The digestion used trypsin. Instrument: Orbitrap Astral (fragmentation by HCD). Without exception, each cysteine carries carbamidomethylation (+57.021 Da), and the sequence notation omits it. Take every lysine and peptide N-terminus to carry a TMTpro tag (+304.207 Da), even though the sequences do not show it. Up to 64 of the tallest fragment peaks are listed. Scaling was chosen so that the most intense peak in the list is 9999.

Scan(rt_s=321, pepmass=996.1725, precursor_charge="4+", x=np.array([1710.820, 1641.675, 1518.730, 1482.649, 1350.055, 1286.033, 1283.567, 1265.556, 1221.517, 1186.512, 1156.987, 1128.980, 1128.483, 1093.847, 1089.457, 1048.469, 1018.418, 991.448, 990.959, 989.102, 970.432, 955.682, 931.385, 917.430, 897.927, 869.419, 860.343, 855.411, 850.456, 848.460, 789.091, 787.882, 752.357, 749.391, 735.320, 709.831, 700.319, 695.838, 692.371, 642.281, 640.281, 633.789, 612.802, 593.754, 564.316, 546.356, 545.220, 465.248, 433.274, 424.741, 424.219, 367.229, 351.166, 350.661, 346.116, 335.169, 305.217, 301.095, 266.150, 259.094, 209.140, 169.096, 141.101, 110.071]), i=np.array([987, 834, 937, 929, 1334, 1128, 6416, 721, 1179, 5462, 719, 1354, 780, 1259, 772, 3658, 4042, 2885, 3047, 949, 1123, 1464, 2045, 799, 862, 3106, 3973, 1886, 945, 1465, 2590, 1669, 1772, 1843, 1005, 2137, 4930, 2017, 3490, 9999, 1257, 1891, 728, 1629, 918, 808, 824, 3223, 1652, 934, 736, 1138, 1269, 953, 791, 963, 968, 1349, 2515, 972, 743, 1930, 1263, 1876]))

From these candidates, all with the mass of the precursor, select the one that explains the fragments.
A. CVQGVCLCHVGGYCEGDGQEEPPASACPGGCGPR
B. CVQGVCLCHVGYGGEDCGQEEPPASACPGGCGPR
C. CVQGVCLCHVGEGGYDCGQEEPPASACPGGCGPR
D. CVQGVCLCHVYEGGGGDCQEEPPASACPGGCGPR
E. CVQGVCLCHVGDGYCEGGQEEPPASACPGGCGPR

B; CVQGVCLCHVGYGGEDCGQEEPPASACPGGCGPR.

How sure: 0.99
Explained peaks:
| m/z | ion |
|---|---|
| 700.319 | y7 |
| 350.661 | y7^2 |
| 860.343 | y8 |
| 931.385 | y9 |
| 1018.418 | y10 |
| 1089.457 | y11 |
| 1186.512 | y12 |
| 593.754 | y12^2 |
| 1283.567 | y13 |
| 642.281 | y13^2 |
| 465.248 | b1 |
| 564.316 | b2 |
| 692.371 | b3 |
| 749.391 | b4 |
| 848.460 | b5 |
| 709.831 | b9^2 |
| 787.882 | b11^2 |
| 869.419 | b12^2 |
| 897.927 | b13^2 |
| 990.959 | b15^2 |
| 1048.469 | b16^2 |
| 1128.483 | b17^2 |
| 1156.987 | b18^2 |
| 1350.055 | b21^2 |
| 1482.649 | b24^2 |
| 1641.675 | b27^2 |
| 1265.556 | y13-18 |
| 991.448 | b6-17 |
| 917.430 | b14-18^2 |
| 141.101 | int(PA-28) |
| 169.096 | int(PA) |
| 259.094 | int(EE) |
| 266.150 | int(PPA) |
| 346.116 | int(CGQ) |
| 424.219 | int(PPASA) |
| 110.071 | immonium H |
| 305.217 | intact tag |
| 1128.980 | b17^2 M+1 |